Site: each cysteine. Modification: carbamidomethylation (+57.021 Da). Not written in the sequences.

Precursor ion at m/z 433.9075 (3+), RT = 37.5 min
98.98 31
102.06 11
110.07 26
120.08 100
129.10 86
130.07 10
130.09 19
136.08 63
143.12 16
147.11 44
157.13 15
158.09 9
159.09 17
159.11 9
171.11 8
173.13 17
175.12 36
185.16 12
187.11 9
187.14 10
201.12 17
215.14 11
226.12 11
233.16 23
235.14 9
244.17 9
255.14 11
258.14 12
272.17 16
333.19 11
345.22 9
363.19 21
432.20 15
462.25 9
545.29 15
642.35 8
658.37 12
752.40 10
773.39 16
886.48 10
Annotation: 175.12 [y1] | 272.17 [y2] | 143.12 [a2] | 773.39 [y6] | 432.20 [y3] | 545.29 [y4] | 258.14 [a3] | 658.37 [y5] | 255.14 [y2-17] | 886.48 [y7] | 158.09 [y1-17] | 171.11 [b2] | 642.35 [b6]
Putative IDs:
#1 IGDKLDIICPR [99%]
Modifications: only the fixed ones | Formula: C56H98N16O17S | Precursor error: -0.8 ppm | Cleavages seen: 8 of 10 | Protein match: Ephrin-B1 (EFNB1, P98172) | Stretches of unproven order: I1-G2, D3-K4

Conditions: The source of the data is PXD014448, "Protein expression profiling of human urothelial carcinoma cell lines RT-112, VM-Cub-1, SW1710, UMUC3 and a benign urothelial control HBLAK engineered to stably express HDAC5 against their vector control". The sample material stems from Homo sapiens. The sample: strain: VM-CUB-1; material: cultured cells; genotype: HDAC5 overexpression (lentiviral); health: urothelial carcinoma; medium: DMEM GlutaMAX with 10% fetal calf serum. Protein digestion was performed with trypsin. MS/MS on Q Exactive, fragmentation by HCD.